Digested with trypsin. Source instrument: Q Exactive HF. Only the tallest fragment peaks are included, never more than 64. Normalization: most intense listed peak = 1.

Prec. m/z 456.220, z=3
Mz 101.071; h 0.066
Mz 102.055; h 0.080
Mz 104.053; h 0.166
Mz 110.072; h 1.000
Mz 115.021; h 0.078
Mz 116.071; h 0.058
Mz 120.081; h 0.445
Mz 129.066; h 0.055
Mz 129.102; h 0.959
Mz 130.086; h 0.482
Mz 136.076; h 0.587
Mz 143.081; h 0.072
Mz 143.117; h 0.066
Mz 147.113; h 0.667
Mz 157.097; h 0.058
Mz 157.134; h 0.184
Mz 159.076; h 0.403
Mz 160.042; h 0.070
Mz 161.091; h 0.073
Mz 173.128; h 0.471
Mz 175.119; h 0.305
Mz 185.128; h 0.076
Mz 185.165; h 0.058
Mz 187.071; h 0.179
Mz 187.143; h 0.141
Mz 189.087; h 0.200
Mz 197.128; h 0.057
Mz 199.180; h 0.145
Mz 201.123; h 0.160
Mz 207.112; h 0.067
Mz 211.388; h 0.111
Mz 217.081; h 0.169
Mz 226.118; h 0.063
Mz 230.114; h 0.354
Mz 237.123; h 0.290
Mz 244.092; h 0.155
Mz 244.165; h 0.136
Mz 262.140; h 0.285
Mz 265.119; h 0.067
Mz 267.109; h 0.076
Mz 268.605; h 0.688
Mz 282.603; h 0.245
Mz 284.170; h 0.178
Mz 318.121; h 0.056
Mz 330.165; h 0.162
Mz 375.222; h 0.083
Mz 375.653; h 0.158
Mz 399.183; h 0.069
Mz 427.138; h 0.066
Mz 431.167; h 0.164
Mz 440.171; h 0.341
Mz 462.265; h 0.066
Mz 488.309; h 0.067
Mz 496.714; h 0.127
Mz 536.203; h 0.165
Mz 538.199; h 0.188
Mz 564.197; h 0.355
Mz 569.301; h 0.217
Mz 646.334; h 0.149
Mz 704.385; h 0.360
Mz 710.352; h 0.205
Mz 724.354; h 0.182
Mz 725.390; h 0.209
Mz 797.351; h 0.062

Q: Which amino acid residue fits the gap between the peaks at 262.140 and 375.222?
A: The gap amounts to 113.082; the matching residue is leucine or isoleucine (L/I) at residue mass 113.084.

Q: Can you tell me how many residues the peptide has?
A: The peptide is 11 residues long.

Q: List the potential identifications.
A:
* HEC[Carbamidomethyl]HVSELIDK 0.99

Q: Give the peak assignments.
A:
110.07: H immonium
129.10: y1-H2O
147.11: y1
130.09: y1-NH3
704.39: y6
564.20: b4
440.17: b7++
262.14: y2
282.60: b4++
536.20: a4
431.17: b7-H2O++
330.17: SEL internal
375.65: b6++
496.71: b8++
375.22: y3
102.06: E immonium
267.11: b2
488.31: y4
427.14: b3

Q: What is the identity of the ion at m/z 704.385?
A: m/z 704.385 represents y6, namely the last 6 residues (SELIDK), charge 1+.

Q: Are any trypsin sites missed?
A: No missed sites.